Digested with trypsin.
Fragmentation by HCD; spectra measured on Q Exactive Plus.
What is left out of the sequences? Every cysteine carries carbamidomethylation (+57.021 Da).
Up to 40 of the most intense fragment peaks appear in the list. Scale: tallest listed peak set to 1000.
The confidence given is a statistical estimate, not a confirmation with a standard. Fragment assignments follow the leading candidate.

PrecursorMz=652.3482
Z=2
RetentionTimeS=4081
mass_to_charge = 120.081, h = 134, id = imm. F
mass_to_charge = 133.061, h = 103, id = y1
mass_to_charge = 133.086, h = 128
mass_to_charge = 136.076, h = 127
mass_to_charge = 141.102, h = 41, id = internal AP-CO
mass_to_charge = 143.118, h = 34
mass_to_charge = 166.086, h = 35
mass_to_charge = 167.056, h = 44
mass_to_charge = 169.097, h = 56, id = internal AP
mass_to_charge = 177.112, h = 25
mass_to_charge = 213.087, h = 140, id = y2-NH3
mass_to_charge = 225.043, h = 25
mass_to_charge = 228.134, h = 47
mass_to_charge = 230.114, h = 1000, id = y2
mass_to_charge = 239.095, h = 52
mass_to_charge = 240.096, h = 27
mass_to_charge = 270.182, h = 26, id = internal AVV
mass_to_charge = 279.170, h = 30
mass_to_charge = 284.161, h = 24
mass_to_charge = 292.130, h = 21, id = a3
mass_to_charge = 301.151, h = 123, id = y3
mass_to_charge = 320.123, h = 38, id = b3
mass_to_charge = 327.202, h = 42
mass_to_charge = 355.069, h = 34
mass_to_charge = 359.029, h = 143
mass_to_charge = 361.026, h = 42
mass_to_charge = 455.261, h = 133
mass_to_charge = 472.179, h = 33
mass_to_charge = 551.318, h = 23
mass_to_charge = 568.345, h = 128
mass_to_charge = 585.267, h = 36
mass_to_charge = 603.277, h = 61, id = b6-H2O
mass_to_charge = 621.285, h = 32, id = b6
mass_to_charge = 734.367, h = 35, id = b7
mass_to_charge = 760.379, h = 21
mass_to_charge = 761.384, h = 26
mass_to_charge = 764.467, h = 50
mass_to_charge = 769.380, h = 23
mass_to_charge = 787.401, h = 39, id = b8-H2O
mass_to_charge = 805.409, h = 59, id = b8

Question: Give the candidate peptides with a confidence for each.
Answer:
1. DGFSTLLAVVAPN 0.99